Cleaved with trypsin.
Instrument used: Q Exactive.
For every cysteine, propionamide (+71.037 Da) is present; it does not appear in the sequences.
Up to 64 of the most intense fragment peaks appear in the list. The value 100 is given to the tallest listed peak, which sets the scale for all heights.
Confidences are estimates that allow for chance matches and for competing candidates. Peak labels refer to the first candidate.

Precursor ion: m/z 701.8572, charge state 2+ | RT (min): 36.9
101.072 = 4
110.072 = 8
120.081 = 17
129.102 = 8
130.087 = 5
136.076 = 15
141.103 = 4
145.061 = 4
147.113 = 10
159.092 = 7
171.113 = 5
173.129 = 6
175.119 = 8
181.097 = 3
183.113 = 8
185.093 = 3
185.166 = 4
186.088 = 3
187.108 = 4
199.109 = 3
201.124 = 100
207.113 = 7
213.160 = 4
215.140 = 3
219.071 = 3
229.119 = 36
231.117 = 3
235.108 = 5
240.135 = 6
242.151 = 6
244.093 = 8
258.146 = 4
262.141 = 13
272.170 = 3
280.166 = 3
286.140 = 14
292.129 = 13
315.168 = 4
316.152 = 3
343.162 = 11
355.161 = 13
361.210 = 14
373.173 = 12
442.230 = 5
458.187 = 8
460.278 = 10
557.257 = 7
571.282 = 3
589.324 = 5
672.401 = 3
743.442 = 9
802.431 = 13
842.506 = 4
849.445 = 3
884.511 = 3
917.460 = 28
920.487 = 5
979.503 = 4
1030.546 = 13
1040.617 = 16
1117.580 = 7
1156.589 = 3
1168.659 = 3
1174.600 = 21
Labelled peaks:
y1-H2O	129.102
y1-NH3	130.087
internal GS	145.061
y1	147.113
internal LG	171.113
a2	201.124
b2	229.119
internal NE	244.093
a3	258.146
y2	262.141
b3	286.140
internal SLD	316.152
internal VNE	343.162
b4-H2O	355.161
y3	361.210
b4	373.173
internal LDVN	442.230
internal DVNE	458.187
y4	460.278
y5	589.324
y7	802.431
y8	917.460
y9	1030.546
y10	1117.580
y11-H2O	1156.589
y11	1174.600
Top candidate: DLGSLDVNEVVDK
ID confidence: 0.99
Calculated mass: 1401.6987 Da
Precursor error: +0.8 ppm
Intensity explained: 63%
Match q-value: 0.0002
Order not fixed by the main ion series: D1-L2, V7-N8